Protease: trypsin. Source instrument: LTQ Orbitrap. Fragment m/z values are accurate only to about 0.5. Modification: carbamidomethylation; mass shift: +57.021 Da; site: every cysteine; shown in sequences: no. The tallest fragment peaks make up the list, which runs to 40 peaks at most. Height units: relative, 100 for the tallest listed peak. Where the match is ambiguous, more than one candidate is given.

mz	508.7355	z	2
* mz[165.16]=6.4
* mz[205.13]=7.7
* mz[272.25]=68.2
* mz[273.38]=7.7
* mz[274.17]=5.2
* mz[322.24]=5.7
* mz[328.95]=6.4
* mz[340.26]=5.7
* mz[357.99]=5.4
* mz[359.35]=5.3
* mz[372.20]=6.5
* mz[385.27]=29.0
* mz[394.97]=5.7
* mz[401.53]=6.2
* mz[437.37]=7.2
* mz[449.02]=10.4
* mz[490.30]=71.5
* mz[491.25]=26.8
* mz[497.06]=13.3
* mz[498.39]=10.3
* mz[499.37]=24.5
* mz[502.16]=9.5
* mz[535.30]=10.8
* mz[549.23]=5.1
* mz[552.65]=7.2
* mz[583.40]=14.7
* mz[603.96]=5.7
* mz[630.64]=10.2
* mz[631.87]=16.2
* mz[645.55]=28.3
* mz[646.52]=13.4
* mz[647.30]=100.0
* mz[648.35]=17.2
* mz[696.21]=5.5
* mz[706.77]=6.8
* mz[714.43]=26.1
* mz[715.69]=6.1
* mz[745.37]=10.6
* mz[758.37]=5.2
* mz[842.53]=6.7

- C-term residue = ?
  Arginine, R.

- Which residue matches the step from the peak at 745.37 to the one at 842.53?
  The observed gap, 97.16, agrees with the residue mass of proline (P), 97.05.

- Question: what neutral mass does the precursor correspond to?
  1015.456 Da [(m/z − 1.00728) × 2].

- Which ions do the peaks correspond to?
  205.13 b2, 272.25 y2, 274.17 b3-H3PO4, 357.99 y6-H3PO4++, 372.20 b3, 385.27 y3, 498.39 y4, 645.55 y5, 646.52 y5 iso1, 647.30 b6-H3PO4, 648.35 b6-H3PO4 iso1, 714.43 y6-H3PO4, 745.37 b6, 842.53 b7

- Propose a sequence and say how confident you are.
  1. M[+15.9949]GS[+79.9663]FLLPR	high

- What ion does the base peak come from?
  The peak at m/z 647.30 comes from b6-H3PO4, that is, the first 6 residues (MGSFLL), charge 1+ after loss of phosphoric acid.

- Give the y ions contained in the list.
  y2, y3, y4 and y5.

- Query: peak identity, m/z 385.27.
  At m/z 385.27: y3, corresponding to the last 3 residues (LPR), charge 1+.

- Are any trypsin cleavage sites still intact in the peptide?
  No site was missed.